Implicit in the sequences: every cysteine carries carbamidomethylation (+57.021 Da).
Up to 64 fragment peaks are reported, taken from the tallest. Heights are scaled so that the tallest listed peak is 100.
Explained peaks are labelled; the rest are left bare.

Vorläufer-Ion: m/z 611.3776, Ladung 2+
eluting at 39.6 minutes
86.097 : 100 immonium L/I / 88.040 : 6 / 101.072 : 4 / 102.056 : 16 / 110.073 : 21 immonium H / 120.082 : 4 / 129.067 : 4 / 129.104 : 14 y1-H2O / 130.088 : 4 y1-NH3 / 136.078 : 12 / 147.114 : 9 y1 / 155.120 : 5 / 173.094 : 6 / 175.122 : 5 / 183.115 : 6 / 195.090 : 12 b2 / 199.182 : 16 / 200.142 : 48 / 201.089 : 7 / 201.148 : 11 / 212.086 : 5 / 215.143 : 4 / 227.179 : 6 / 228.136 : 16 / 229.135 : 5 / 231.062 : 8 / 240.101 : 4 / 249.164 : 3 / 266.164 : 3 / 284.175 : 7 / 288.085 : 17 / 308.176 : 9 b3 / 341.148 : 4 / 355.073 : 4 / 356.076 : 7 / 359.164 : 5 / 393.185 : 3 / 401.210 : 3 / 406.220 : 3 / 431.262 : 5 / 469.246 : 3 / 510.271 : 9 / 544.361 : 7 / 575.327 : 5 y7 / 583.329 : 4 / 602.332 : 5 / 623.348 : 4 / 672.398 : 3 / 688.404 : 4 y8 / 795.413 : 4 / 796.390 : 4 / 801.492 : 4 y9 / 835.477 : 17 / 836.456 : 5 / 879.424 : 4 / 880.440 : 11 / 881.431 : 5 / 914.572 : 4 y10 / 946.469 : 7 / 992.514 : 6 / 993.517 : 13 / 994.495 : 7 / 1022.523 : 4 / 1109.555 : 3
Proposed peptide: GHLLLIGVSGAGK
How sure: low
Precursor neutral mass: 1220.741 Da

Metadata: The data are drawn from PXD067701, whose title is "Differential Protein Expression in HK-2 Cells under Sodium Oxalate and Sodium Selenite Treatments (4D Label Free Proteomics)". This one is from Homo sapiens. Proteins were subjected to digestion with trypsin. Setup: Q Exactive, HCD.